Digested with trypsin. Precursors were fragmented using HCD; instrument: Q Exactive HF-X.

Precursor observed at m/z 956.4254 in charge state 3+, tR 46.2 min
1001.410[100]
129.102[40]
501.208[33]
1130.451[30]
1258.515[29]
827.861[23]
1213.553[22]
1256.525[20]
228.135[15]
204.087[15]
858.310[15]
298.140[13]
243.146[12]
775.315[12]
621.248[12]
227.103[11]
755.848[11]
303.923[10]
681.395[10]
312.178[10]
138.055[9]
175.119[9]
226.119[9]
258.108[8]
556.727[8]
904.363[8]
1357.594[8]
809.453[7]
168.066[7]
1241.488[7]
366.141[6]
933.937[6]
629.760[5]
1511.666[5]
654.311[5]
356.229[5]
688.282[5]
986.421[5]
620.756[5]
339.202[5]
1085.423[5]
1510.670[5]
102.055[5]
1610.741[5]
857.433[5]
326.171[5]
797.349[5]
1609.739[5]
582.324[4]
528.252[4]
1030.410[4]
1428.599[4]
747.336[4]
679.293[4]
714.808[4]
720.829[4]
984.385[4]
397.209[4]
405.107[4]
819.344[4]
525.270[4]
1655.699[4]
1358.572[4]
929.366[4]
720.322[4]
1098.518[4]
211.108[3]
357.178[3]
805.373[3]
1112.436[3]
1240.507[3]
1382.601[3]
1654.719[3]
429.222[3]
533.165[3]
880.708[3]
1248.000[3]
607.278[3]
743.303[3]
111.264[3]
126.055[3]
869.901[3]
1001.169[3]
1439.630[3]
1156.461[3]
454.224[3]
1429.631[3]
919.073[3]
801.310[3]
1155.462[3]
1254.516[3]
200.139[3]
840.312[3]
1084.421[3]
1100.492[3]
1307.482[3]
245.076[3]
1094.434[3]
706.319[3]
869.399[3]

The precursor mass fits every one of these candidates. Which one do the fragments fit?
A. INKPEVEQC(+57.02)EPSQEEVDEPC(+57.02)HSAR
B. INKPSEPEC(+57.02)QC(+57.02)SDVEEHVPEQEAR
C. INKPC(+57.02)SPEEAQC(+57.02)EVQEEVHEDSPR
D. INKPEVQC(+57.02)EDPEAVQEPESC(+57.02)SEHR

Option: D; peptide: INKPEVQC(+57.02)EDPEAVQEPESC(+57.02)SEHR.

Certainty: almost certain
Assignments:
- imm. E, 102.055
- y1, 175.119
- a2, 200.139
- b2-NH3, 211.108
- int. PE, 227.103
- b2, 228.135
- int. NK, 243.146
- int. ED, 245.076
- int. QE, 258.108
- int. PEA, 298.140
- y2, 312.178
- int. PEV, 326.171
- b3-NH3, 339.202
- b3, 356.229
- int. EVQ, 357.178
- int. PEAV, 397.209
- int. C(+57.02)ED, 405.107
- y8^2, 501.208
- int. PEAVQ, 525.270
- y4, 528.252
- int. QC(+57.02)ED, 533.165
- y9-H2O^2, 556.727
- b5, 582.324
- b10^2, 607.278
- y10-H2O^2, 620.756
- y10-NH3^2, 621.248
- y10^2, 629.760
- int. PEAVQE, 654.311
- y11^2, 679.293
- b6, 681.395
- y5, 688.282
- y12^2, 714.808
- b12^2, 720.322
- b12^2 isotope, 720.829
- int. PEVQC(+57.02)E, 743.303
- b13-NH3^2, 747.336
- b13^2, 755.848
- y6, 775.315
- b14^2, 805.373
- b7, 809.453
- y14-NH3^2, 819.344
- y14^2, 827.861
- b15^2, 869.399
- b15^2 isotope, 869.901
- y7, 904.363
- b16^2, 933.937
- y8-NH3, 984.385
- y8, 1001.410
- y18-NH3^2, 1085.423
- b9, 1098.518
- y9-H2O, 1112.436
- y9, 1130.451
- b10, 1213.553
- y10-H2O, 1240.507
- y10-NH3, 1241.488
- y21-NH3^2, 1248.000
- y21^2, 1256.525
- y10, 1258.515
- y11, 1357.594
- y12, 1428.599
- b12, 1439.630
- b13, 1510.670
- b13 isotope, 1511.666
- b14, 1609.739
- b14 isotope, 1610.741
- y14, 1654.719